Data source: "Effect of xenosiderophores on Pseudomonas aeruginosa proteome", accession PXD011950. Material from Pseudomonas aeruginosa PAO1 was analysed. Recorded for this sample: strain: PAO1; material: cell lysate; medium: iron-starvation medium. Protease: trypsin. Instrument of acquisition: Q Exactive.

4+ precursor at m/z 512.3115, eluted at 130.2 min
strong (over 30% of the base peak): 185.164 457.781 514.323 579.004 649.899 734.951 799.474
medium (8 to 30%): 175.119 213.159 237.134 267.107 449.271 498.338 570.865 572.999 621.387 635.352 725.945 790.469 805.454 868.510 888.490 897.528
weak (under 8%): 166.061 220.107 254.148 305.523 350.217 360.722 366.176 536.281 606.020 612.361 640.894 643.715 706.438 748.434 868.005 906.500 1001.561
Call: VLVHEGLGTLLPYRPLLR 99%
PTMs: none
Formula: C96H160N26O23
Precursor error: +0.9 ppm
Share of listed intensity explained: 89%
Cleavages seen: 12 of 17
Neutral mass: 2045.217 Da
Assigned peaks:
* 175.119 = y1
* 185.164 = a2
* 213.159 = b2
* 237.134 = internal VH
* 267.107 = internal HE
* 305.523 = y7+++
* 350.217 = internal LVH
* 366.176 = internal VHE
* 449.271 = y7-NH3++
* 457.781 = y7++
* 498.338 = y4
* 514.323 = y8++
* 570.865 = y9++
* 579.004 = y15+++
* 621.387 = y10++
* 635.352 = b6
* 640.894 = y11-H2O++
* 649.899 = y11++
* 706.438 = y12++
* 725.945 = y13-H2O++
* 734.951 = y13++
* 748.434 = b7
* 790.469 = y14-H2O++
* 799.474 = y14++
* 805.454 = b8
* 868.005 = y15++
* 868.510 = y15++ M+1
* 888.490 = b9-H2O
* 897.528 = y7-NH3
* 906.500 = b9